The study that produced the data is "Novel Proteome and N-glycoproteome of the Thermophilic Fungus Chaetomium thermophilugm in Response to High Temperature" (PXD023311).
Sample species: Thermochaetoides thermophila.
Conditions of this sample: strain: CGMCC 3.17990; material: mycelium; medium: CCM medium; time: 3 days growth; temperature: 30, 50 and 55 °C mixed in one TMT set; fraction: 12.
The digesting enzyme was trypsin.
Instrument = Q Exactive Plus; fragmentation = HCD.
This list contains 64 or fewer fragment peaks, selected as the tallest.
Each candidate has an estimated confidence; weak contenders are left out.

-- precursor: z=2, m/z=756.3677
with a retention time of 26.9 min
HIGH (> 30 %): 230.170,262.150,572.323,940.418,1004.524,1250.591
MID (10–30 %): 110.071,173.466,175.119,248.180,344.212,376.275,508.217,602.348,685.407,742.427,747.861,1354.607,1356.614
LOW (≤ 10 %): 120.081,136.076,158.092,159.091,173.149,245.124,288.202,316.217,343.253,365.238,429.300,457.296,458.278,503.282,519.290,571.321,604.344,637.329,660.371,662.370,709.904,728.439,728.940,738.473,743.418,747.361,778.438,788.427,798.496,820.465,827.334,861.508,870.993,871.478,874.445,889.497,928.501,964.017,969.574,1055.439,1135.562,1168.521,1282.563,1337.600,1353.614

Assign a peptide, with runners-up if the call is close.
(tmt)-NLDLGFDMDSR
Assignment confidence: near certain, 99%
Other candidates: -

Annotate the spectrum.
y2 = 262.150, b3 = 572.323, cleaved tag = 230.170, b9 = 1250.591, y8 = 940.418, b7 = 1004.524, y4 = 508.217, b1 = 344.212, b5 = 742.427, y1 = 175.119, b4 = 685.407, precursor-NH3^2 = 747.861, b2 = 457.296, precursor-H2O^2 = 747.361, immonium F = 120.081, b6 = 889.497, y7 = 827.334, y2-NH3 = 245.124, y10 = 1168.521, y9 = 1055.439, a2 = 429.300, b6-H2O = 871.478, y1-NH3 = 158.092, b8 = 1135.562, a1 = 316.217

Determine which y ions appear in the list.
y1, y2, y4, y7, y8, y9 and y10.

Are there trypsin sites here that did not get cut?
None present.

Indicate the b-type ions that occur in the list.
b1, b2, b3, b4, b5, b6, b7, b8 and b9.